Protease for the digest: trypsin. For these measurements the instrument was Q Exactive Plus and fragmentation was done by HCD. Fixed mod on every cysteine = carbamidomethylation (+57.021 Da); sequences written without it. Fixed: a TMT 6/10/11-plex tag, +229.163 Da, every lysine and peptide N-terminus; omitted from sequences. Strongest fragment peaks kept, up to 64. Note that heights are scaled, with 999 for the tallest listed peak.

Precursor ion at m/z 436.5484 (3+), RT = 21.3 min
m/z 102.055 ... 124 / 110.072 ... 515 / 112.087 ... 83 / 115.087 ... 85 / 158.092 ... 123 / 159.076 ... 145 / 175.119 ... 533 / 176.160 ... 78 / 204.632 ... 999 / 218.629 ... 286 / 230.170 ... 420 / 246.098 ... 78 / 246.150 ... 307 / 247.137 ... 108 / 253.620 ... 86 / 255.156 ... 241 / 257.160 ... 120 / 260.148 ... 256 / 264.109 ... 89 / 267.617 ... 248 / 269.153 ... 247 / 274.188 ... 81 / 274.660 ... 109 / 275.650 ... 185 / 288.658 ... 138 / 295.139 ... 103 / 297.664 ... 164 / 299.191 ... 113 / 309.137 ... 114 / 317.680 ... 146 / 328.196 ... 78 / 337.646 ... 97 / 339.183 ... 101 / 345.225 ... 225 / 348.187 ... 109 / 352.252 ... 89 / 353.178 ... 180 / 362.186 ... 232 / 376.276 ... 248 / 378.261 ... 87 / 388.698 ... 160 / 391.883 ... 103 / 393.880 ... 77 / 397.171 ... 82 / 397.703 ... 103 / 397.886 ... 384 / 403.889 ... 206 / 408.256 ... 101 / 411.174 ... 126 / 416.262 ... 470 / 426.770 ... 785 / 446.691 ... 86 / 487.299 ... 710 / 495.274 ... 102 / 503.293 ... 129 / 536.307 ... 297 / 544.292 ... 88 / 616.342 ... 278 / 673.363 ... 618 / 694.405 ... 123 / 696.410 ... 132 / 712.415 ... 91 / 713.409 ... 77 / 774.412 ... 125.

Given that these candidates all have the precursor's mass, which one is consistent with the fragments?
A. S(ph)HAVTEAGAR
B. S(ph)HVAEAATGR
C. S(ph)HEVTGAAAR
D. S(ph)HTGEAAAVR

D, namely S(ph)HTGEAAAVR. Matched b and y ions per candidate: 4 for A, 4 for B, 4 for C and 12 for D.

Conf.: near certain
Interpreted peaks: 175.119 (y1), 274.188 (y2), 345.225 (y3), 416.262 (y4), 487.299 (y5), 616.342 (y6), 673.363 (y7), 774.412 (y8), 397.171 (b1), 267.617 (b2^2), 411.174 (b5^2), 446.691 (b6^2), 158.092 (y1-NH3), 257.160 (y2-NH3), 328.196 (y3-NH3), 218.629 (b2-H3PO4^2), 269.153 (b3-H3PO4^2), 309.137 (b3-H2O^2), 297.664 (b4-H3PO4^2), 337.646 (b4-H2O^2), 362.186 (b5-H3PO4^2), 397.703 (b6-H3PO4^2), 403.889 (p-H3PO4^3), 159.076 (TG internal), 102.055 (imm. E), 110.072 (imm. H), 112.087 (imm. R-NH3), 230.170 (tag ion)